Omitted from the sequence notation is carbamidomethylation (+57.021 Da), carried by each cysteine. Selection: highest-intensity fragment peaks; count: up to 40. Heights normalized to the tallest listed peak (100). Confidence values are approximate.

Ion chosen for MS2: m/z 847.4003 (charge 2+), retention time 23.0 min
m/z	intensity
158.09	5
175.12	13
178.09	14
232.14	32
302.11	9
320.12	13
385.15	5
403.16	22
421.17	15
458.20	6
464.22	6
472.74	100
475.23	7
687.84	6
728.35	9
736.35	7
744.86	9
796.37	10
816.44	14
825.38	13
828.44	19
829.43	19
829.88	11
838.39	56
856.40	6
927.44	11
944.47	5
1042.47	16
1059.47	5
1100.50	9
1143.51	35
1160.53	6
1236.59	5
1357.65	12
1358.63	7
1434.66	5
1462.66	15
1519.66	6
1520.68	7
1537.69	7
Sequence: [+42.0106]-YNTITDAQNRNEGR (0.85)
Mods: acetylation on the N-terminus
Formula: C68H108N24O27
Calculated monoisotopic mass: 1692.7816 Da
Protein match: Uncharacterized protein (Fjoh_0601, A5FMD1)
Location: 1325-1338
Organism: Flavobacterium johnsoniae
Residues the ladder does not order: A7-R10, N11-E12
Peak identities: 158.09 = y1-NH3 | 175.12 = y1 | 178.09 = a1 | 232.14 = y2 | 302.11 = b2-H2O | 320.12 = b2 | 403.16 = b3-H2O | 421.17 = b3 | 458.20 = y4-NH3 | 464.22 = y8-NH3++ | 472.74 = y8++ | 475.23 = y4 | 687.84 = y12++ | 728.35 = y6-NH3 | 736.35 = y13-NH3++ | 744.86 = y13++ | 838.39 = precursor-H2O++ | 856.40 = y7-NH3 | 927.44 = y8-NH3 | 944.47 = y8 | 1042.47 = y9-NH3 | 1059.47 = y9 | 1143.51 = y10-NH3 | 1160.53 = y10 | 1357.65 = y12-NH3 | 1434.66 = a12 | 1462.66 = b12 | 1519.66 = b13 | 1520.68 = b13 iso1

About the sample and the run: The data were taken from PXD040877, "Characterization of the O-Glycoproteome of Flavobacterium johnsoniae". Sample origin: Flavobacterium johnsoniae UW101. Recorded for this sample: strain: UW101; extract: SDS-PAGE gel bands, trypsin digest. Cleavage enzyme: trypsin. Instrument for these spectra: Orbitrap Fusion Lumos.